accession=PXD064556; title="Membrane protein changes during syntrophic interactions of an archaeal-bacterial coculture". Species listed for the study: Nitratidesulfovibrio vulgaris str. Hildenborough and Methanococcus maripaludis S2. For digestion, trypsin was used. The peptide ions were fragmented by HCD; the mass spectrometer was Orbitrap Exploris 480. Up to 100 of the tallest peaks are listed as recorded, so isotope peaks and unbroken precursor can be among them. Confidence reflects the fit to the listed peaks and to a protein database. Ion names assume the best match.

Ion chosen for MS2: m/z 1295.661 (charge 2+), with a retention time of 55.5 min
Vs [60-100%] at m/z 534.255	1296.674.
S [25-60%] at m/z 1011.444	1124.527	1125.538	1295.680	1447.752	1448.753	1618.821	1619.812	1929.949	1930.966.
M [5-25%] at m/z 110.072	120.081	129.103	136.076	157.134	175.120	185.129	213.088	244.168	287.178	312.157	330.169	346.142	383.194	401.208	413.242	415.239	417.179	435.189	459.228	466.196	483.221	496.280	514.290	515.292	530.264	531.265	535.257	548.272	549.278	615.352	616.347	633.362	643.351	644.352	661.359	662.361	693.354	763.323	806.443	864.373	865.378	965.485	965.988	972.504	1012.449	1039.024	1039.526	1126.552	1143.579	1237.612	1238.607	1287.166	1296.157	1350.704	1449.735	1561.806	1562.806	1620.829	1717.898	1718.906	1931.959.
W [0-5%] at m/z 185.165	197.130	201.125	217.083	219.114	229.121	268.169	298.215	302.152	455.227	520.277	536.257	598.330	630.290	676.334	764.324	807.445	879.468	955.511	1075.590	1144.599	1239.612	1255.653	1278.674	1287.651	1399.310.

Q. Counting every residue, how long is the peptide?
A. Length: 24 residues.

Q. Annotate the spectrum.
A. 175.120 is y1, 534.255 is y4, 763.323 is y7, 864.373 is y8, 1011.444 is y9, 1124.527 is y10, 1237.612 is y11, 1350.704 is y12, 1447.752 is y13, 1561.806 is y14, 1618.821 is y15, 1717.898 is y16, 1929.949 is y18, 965.485 is y18++, 1039.024 is y19++, 185.129 is b2, 298.215 is b3, 413.242 is b4, 514.290 is b5, 661.359 is b6, 972.504 is b9, 1143.579 is b11, 496.280 is b5-H2O, 643.351 is b6-H2O, 157.134 is a2, 633.362 is a6, 1287.166 is parent-NH3++, 201.125 is int. ID-CO, 213.088 is int. PD, 217.083 is int. DT, 229.121 is int. ID, 312.157 is int. PDV, 330.169 is int. IDT, 459.228 is int. FPDV, 483.221 is int. PDVGN, 120.081 is immonium F, 515.292 is b5 isotope, 535.257 is y4 isotope, 536.257 is y4 2nd isotope, 644.352 is b6-H2O isotope, 662.361 is b6 isotope, 764.324 is y7 isotope, 865.378 is y8 isotope, 965.988 is y18++ isotope, 1012.449 is y9 isotope, 1039.526 is y19++ isotope, 1125.538 is y10 isotope, 1238.607 is y11 isotope, 1239.612 is y11 2nd isotope, 1448.753 is y13 isotope, 1562.806 is y14 isotope, 1619.812 is y15 isotope, 1718.906 is y16 isotope, 1930.966 is y18 isotope, 1931.959 is y18 2nd isotope

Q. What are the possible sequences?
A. ALIDTFPDVGNPIIIFTGGDPMMR (prob. 99%)